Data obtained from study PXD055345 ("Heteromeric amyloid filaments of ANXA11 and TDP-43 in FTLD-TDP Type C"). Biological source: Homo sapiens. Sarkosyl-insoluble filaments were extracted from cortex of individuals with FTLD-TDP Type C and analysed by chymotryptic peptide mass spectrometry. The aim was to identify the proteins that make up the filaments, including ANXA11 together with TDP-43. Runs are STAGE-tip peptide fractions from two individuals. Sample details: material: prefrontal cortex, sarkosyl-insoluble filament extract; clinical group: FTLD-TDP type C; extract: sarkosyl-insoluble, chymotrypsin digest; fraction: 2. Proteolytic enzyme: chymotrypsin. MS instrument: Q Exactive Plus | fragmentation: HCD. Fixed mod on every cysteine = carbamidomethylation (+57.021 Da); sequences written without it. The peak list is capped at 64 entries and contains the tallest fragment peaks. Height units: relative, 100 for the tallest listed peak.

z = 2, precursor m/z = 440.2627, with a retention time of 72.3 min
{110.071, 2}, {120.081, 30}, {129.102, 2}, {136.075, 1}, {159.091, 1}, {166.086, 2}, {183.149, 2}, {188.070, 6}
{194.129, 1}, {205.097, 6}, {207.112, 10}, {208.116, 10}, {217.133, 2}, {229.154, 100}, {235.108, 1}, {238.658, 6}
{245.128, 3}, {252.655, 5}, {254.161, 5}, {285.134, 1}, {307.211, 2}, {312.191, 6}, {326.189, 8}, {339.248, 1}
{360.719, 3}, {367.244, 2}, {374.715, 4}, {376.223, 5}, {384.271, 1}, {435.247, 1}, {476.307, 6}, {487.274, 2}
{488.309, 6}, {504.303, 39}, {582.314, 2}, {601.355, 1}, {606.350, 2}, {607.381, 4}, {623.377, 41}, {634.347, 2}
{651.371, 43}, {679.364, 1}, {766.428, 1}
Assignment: PRIHFPL 0.98
PTMs: none
Molecular formula: C43H66N12O8
Mass error: -2.1 ppm
Share of listed intensity explained: 79%
Bonds covered: 5 of 6
Residues the ladder does not order: P1-R2
Interpreted peaks:
229.154 y_2
376.223 y_3
254.161 b_2
367.244 b_3
504.303 b_4
252.655 b_4++
651.371 b_5
326.189 b_5++
374.715 b_6++
487.274 b_4-NH3
634.347 b_5-NH3
339.248 a_3
476.307 a_4
623.377 a_5
217.133 internal FP-CO
245.128 internal FP
285.134 internal HF
110.071 immonium H
120.081 immonium F